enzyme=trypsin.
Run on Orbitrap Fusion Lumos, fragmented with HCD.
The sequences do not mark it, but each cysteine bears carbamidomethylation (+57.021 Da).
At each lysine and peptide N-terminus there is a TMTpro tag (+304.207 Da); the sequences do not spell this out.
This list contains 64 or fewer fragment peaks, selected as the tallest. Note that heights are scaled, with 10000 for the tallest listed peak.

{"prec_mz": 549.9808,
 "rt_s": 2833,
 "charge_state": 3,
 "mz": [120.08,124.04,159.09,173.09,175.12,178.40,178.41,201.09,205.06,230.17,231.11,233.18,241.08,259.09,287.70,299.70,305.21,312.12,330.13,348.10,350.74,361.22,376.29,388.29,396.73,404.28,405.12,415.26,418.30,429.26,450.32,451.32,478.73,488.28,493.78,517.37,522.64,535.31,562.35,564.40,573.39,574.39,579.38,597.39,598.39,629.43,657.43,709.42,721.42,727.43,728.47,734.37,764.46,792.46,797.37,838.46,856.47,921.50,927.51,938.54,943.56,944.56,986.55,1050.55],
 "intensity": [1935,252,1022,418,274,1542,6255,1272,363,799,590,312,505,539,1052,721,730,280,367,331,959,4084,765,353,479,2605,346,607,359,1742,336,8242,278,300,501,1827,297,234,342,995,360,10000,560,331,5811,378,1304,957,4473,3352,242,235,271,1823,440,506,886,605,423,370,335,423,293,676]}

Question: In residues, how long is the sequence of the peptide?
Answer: 9 residues in total.

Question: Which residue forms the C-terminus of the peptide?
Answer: Lysine, written K.

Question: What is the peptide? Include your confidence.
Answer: VLGM[Oxidation]AEEFK
ID confidence: 99%
Runners-up: none in contention

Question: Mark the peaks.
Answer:
m/z 120.08: imm. F
m/z 173.09: int. AE-CO
m/z 201.09: int. AE
m/z 205.06: int. GM[Oxidation]
m/z 241.08: int. EE-H2O
m/z 259.09: int. EE
m/z 299.70: y2^2
m/z 305.21: whole tag
m/z 312.12: int. AEE-H2O
m/z 330.13: int. AEE
m/z 376.29: a1
m/z 404.28: b1
m/z 451.32: y1
m/z 517.37: b2
m/z 574.39: b3
m/z 598.39: y2
m/z 657.43: b4-CH4SO
m/z 709.42: y3-H2O
m/z 721.42: b4
m/z 727.43: y3
m/z 764.46: a5
m/z 792.46: b5
m/z 838.46: y4-H2O
m/z 856.47: y4
m/z 921.50: b6
m/z 927.51: y5
m/z 986.55: b7-CH4SO
m/z 1050.55: b7

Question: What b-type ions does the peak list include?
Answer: b1, b2, b3, b4, b5, b6 and b7.

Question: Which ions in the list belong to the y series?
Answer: y1, y2, y3, y4 and y5.